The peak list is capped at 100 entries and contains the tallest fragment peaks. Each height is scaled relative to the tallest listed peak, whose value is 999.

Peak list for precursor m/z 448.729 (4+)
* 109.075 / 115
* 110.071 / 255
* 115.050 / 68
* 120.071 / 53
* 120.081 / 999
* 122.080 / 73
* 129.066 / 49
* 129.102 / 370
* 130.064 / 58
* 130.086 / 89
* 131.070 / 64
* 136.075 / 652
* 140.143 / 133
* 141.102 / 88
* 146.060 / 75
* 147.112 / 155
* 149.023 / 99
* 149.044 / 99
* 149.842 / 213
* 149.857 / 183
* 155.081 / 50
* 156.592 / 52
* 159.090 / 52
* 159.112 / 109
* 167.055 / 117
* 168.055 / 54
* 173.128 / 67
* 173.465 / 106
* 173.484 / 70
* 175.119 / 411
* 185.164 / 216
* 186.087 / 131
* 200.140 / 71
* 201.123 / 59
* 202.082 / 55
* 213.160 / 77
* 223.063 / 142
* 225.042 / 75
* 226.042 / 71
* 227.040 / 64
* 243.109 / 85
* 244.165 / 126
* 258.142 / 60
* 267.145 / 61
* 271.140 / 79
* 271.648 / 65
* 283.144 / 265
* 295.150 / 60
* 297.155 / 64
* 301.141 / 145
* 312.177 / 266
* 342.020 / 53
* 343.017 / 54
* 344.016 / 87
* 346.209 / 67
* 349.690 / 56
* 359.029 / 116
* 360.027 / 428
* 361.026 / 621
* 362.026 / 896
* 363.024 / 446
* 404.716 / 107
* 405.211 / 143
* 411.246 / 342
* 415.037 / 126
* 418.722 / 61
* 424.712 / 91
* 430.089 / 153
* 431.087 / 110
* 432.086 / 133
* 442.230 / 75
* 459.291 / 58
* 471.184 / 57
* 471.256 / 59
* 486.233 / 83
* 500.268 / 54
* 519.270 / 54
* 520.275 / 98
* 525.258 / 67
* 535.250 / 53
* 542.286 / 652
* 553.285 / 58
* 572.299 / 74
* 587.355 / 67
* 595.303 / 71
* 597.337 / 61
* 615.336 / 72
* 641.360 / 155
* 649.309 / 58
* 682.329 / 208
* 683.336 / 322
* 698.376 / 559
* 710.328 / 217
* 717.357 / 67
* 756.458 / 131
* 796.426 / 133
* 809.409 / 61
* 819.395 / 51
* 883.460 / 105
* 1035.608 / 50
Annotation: 175.119 (y1 +R), 312.177 (y2 +H), 156.592 (y2++), 411.246 (y3 +V), 542.286 (y4 +M), 271.648 (y4++), 641.360 (y5 +V), 698.376 (y6 +G), 349.690 (y6++), 883.460 (y8 +GQ), 442.230 (y8++), 553.285 (b3 +FYK[+114.0429]), 682.329 (b4 +E), 809.409 (b13++), 295.150 (y2-NH3), 525.258 (y4-NH3), 405.211 (y7-NH3++), 283.144 (a2), 243.109 (internal GQG), 486.233 (internal K[+114.0429]EN), 535.250 (internal YK[+114.0429]E), 110.071 (immonium H), 120.081 (immonium F), 136.075 (immonium Y)
ID: FYK[+114.0429]ENLGQGVMVHR
Est. probability: 99%
Modifications: a diglycine remnant of ubiquitin on K3
Calculated monoisotopic mass: 1790.8886 Da
Explained intensity: 38%
Cleavages seen: 9 of 13
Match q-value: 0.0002
Source protein: Epoxide hydrolase 1 (Ephx1, Q9D379)
Protein positions: 373-386
Protein's organism: Mus musculus
Measured neutral mass: 1790.887 Da
Residues the ladder does not order: F1-K3, N5-L6, G7-Q8

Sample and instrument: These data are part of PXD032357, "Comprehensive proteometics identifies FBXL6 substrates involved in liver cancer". In terms of species, the sample is from Mus musculus. Sample conditions: material: liver tissue; health: tumour-adjacent tissue. Proteolysis was carried out with trypsin. Mass spectrometer: Orbitrap Fusion. Fragmentation method: HCD.